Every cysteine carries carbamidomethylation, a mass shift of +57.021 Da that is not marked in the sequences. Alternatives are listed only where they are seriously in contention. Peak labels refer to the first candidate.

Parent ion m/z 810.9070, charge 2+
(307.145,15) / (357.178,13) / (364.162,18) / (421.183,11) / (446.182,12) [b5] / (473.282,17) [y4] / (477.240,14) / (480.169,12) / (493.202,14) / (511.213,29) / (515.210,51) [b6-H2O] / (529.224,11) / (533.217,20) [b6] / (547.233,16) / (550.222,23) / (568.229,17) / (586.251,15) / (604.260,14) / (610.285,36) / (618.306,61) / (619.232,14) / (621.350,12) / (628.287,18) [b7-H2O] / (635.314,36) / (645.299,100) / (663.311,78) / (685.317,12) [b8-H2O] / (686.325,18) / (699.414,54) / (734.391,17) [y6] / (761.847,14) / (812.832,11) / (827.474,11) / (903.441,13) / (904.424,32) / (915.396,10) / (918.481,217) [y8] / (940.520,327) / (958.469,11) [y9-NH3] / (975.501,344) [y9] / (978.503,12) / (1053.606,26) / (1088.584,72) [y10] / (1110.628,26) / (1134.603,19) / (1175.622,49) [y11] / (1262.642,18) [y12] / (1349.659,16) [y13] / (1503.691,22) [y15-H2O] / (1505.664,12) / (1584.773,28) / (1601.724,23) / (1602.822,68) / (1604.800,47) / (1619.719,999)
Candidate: VDGSSSLGPSNFNAIR
Probability: 99%
Mods: none; Calculated mass: 1619.7903 Da; Mass error: +5.6 ppm; Matched intensity: 28%; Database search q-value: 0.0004; Species: Mus musculus; Termini: one end was not made by the enzyme; Order not shown by the fragments: V1-G3, P9-S10, N11-F12, N13-R16

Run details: organism=Mus musculus. Sample details: material: sperm from caudal epididymis; time: 8 weeks old; multiplexed genotypes: Tmem232 knockout and wild type. Proteolysis: trypsin. Acquired on timsTOF Pro. These are deconvoluted peaks, so an ion of higher charge, the precursor included, can appear at its 1+ m/z.